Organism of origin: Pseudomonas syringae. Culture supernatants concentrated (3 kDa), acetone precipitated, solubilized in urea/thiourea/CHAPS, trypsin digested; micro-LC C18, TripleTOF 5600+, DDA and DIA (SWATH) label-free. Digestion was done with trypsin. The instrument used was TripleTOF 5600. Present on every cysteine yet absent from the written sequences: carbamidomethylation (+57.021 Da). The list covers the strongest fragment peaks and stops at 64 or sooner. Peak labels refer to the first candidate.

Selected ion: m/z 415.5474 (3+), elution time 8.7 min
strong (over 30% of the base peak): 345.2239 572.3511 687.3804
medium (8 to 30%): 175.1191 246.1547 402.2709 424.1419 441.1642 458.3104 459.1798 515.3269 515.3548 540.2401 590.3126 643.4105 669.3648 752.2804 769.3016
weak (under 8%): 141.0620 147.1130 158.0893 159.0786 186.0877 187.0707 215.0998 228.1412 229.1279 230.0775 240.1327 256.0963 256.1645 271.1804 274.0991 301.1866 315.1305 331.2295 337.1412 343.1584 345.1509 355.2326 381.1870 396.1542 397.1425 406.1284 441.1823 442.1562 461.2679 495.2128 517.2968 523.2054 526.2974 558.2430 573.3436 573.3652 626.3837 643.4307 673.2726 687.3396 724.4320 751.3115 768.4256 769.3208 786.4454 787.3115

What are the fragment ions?
175.1191 (y1), 246.1547 (y2), 345.2239 (y3), 458.3104 (y4), 515.3269 (y5), 572.3511 (y6), 687.3804 (y7), 786.4454 (y8), 186.0877 (b2), 459.1798 (b5), 558.2430 (b6), 673.2726 (b7), 787.3115 (b9), 229.1279 (y2-NH3), 669.3648 (y7-H2O), 768.4256 (y8-H2O), 441.1642 (b5-H2O), 442.1562 (b5-NH3), 540.2401 (b6-H2O), 769.3016 (b9-H2O), 158.0893 (a2), 187.0707 (internal-AD), 230.0775 (internal-DGG), 343.1584 (internal-DGGL)

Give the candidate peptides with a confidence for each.
NADGTVDGGLVAR
P(correct): 99%